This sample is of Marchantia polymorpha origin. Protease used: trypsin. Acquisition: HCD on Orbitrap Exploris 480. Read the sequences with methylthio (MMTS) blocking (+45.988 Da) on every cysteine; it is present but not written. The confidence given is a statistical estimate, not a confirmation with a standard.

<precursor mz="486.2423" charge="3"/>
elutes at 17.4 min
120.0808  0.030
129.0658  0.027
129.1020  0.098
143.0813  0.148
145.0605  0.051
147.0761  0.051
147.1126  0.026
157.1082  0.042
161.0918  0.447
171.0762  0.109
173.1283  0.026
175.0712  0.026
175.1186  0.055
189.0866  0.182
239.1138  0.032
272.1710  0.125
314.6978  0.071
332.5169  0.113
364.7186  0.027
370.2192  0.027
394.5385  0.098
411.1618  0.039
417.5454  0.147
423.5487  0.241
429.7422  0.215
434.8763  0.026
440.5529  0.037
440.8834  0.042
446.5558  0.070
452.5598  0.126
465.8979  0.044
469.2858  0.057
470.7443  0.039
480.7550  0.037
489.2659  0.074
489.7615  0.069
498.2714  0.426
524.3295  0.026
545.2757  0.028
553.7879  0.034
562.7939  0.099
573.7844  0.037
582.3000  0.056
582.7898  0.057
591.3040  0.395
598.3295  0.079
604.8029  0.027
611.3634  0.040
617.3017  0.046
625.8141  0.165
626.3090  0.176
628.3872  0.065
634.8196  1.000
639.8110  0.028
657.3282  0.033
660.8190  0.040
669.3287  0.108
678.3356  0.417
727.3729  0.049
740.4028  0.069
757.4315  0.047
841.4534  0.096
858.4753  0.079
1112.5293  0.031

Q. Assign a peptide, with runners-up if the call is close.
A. TSSGEHTESLRPR
How sure: 99%
Could also be: none

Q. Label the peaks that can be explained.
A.
internal SG 145.0605
internal SS-28 147.0761
y1-18 157.1082
a2 161.0918
b2-18 171.0762
internal SS 175.0712
y1 175.1186
b2 189.0866
internal HT 239.1138
y2 272.1710
y5^2+ 314.6978
y10^3+ 394.5385
internal SGEH 411.1618
y11^3+ 423.5487
y7^2+ 429.7422
y12^3+ 452.5598
y8-18^2+ 489.2659
y8-17^2+ 489.7615
y8^2+ 498.2714
y4-17 524.3295
y9-18^2+ 553.7879
y9^2+ 562.7939
y10-18^2+ 582.3000
y10-17^2+ 582.7898
y10^2+ 591.3040
y5-17 611.3634
y11-18^2+ 625.8141
y11-17^2+ 626.3090
y5 628.3872
y11^2+ 634.8196
y12-18^2+ 669.3287
y12^2+ 678.3356
y6-17 740.4028
y6 757.4315
y7-17 841.4534
y7 858.4753